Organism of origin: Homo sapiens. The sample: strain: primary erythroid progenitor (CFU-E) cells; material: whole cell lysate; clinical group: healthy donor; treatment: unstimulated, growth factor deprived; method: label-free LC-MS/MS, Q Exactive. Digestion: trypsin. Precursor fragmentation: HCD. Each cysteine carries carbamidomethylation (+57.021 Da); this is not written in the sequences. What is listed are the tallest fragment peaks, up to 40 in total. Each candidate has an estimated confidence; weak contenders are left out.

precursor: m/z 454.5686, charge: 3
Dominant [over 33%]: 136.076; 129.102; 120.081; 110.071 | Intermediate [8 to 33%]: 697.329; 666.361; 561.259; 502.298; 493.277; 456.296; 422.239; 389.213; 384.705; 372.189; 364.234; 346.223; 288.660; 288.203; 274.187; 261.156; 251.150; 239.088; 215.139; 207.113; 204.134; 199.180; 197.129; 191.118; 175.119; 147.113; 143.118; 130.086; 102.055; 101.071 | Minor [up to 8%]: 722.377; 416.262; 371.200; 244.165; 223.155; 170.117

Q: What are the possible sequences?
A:
#1 HLIEM[Oxidation]GYLQGGK (high, 99%)

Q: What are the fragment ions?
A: Imm-Q (101.071), Imm-E (102.055), Imm-H (110.071), y1-H2O (129.102), y1-NH3 (130.086), Imm-Y (136.076), y1 (147.113), y2 (204.134), a2 (223.155), b2 (251.150), y3 (261.156), b3-H2O (346.223), b3 (364.234), y4-NH3 (372.189), y4 (389.213), b4 (493.277), y5 (502.298), b6 (697.329), y7 (722.377)

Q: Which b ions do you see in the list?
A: b2, b3, b4 and b6.

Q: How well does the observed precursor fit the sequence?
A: Theory gives m/z 454.5676; the error is then +2.2 ppm.

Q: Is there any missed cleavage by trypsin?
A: None were missed.